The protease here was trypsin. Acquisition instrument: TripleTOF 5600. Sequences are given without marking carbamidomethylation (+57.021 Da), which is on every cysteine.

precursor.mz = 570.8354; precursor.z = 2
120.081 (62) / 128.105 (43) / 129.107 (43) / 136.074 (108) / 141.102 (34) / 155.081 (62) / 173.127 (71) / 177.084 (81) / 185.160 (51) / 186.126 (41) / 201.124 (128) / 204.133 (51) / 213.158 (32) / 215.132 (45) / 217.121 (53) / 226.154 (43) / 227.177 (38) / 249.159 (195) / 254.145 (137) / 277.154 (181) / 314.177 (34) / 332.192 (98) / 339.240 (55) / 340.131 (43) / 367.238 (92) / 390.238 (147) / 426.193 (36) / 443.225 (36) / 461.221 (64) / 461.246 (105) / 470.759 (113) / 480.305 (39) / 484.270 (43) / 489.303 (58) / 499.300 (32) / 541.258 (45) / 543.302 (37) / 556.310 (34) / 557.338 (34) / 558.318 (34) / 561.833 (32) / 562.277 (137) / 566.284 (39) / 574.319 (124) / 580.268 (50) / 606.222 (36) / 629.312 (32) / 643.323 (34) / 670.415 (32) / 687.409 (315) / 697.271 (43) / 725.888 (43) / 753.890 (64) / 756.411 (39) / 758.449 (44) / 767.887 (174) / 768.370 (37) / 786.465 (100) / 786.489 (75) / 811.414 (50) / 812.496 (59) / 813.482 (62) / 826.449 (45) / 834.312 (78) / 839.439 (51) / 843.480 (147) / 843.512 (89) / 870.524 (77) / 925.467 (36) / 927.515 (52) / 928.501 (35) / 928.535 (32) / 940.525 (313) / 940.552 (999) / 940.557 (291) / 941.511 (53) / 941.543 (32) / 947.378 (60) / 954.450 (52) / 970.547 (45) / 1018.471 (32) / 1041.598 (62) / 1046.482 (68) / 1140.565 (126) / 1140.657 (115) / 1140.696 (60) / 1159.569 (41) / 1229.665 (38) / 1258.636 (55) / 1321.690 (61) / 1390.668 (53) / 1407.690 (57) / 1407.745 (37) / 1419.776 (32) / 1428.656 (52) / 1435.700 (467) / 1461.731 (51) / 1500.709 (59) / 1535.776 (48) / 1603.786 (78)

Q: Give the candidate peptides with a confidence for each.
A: VTPGVLLEQGK [very high, 99%]

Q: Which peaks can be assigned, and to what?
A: a2 at 173.127 | b2 at 201.124 | y2 at 204.133 | y3 at 332.192 | y4-H2O at 443.225 | y5-H2O at 556.310 | prec-H2O++ at 561.833 | y5 at 574.319 | y6 at 687.409 | y7 at 786.465 | y8 at 843.480 | y9 at 940.552 | y10 at 1041.598 | prec at 1140.657

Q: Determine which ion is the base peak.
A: m/z 940.552 is assigned as y9, that is, the last 9 residues (PGVLLEQGK), charge 1+.

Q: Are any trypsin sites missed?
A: The peptide contains none.

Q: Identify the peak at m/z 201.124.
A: The peak at m/z 201.124 is assigned to b2, which represents the first 2 residues (VT), charge 1+.

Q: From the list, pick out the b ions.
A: b2.